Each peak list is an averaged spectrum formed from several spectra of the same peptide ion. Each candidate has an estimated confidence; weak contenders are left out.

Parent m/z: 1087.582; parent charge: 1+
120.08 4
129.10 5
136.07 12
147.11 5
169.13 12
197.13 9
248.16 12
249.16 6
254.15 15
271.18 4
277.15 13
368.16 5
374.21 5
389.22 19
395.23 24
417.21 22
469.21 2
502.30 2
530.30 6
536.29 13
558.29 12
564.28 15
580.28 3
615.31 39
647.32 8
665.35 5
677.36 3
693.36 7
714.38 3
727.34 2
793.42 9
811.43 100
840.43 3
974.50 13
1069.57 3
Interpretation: IYPVGYFTK (confident)
Molecular formula: C55H78N10O13 | Intensity explained: 86% | Bond coverage: 8 of 8 | Protein: Corneodesmosin (CDSN, Q15517) | Protein positions: 318-326 | Species: Homo sapiens
Annotation:
120.08 imm. F
129.10 y1-H2O
136.07 imm. Y
147.11 y1
169.13 int(PV-CO)
197.13 int(PV)
248.16 y2
249.16 a2
254.15 int(PVG)
277.15 b2
368.16 int(GYF)
374.21 b3
395.23 y3
417.21 int(YPVG)
469.21 int(GYFT)
502.30 a5
530.30 b5
558.29 y4
564.28 int(PVGYF)
615.31 y5
693.36 b6
714.38 y6
793.42 y7-H2O
811.43 y7
840.43 b7
974.50 y8
1069.57 precursor-H2O

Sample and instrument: The origin of the sample is Homo sapiens. Fragmentation: HCD.